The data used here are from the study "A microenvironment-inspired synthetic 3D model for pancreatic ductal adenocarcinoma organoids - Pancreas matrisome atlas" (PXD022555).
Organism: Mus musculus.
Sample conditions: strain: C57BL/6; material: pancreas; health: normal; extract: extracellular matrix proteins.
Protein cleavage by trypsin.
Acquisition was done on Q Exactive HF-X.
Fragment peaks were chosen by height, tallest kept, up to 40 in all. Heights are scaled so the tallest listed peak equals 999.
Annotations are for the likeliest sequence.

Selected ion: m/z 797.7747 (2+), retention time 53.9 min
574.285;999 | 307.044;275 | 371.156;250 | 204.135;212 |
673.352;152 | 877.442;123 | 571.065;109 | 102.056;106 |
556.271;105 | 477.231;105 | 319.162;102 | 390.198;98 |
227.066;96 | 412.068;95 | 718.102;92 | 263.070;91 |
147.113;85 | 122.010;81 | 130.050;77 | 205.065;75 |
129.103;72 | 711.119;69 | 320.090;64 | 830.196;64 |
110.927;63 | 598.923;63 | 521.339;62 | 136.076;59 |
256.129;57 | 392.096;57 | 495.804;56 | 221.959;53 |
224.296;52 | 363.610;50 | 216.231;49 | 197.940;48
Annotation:
147.11  y1 +K
204.14  y2 +G
319.16  y3 +D
390.20  y4 +A
477.23  y5 +S
574.29  y6 +P
673.35  y7 +V
877.44  y9 +GF
307.04  b2 +(fo)-C(mmts)E
571.07  b4 +C(mmts)D
718.10  b5 +M(ox)
129.10  y1-H2O
556.27  y6-H2O
205.07  internal M(ox)G
256.13  internal PSA
263.07  internal DM(ox)
320.09  internal DM(ox)G
371.16  internal PSAD
412.07  internal C(mmts)DM(ox)
102.06  immonium E
Proposed peptides:
1. (fo)-C(mmts)EC(mmts)DM(ox)GFVPSADGK: fairly confident
Formula: C62H95N15O24S5
Monoisotopic mass: 1593.5278 Da
Matched intensity: 77%
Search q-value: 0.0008
Source protein: Fibrillin-1 (Fbn1, Q61554)
Protein positions: 1431-1444
Organism: Mus musculus
Order not fixed by the main ion series: C1-E2, C3-D4, G6-F7